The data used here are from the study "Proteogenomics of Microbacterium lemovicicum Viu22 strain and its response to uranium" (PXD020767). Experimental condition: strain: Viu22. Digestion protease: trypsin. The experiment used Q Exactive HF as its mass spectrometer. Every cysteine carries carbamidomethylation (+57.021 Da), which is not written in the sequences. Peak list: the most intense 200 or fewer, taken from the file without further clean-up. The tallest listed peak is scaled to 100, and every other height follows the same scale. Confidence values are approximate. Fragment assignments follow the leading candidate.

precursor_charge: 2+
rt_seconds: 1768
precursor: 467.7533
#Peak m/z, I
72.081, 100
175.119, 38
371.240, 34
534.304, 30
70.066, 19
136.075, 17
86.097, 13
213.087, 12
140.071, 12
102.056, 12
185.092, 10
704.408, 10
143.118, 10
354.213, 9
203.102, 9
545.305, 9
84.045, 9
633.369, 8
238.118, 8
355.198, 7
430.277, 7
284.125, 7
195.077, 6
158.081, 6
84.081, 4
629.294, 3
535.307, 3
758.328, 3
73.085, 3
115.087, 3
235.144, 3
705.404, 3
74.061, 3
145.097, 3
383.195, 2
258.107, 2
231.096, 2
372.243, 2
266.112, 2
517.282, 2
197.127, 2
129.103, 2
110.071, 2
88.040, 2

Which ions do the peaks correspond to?
70.066 is immonium P | 72.081 is immonium V | 73.085 is immonium V isotope | 74.061 is immonium T | 84.045 is immonium E-H2O | 102.056 is a1 | 136.075 is immonium Y | 175.119 is y1 | 197.127 is internal PV | 203.102 is a2 | 213.087 is b2-H2O | 231.096 is b2 | 284.125 is b3-H2O | 354.213 is y3-NH3 | 371.240 is y3 | 372.243 is y3 isotope | 383.195 is b4-H2O | 517.282 is y4-NH3 | 534.304 is y4 | 535.307 is y4 isotope | 633.369 is y5 | 704.408 is y6

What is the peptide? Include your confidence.
  ETAVYPVR | 99%

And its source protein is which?
Glycine dehydrogenase (decarboxylating) (gcvP, A0A147EZP8, Microbacterium testaceum), residues 928 to 935.

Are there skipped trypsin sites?
Missed cleavages: none.

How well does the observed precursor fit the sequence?
With a calculated m/z of 467.7533, the error comes to +0.1 ppm.

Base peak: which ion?
The annotation at m/z 72.081 is immonium V, which stands for the immonium ion of valine.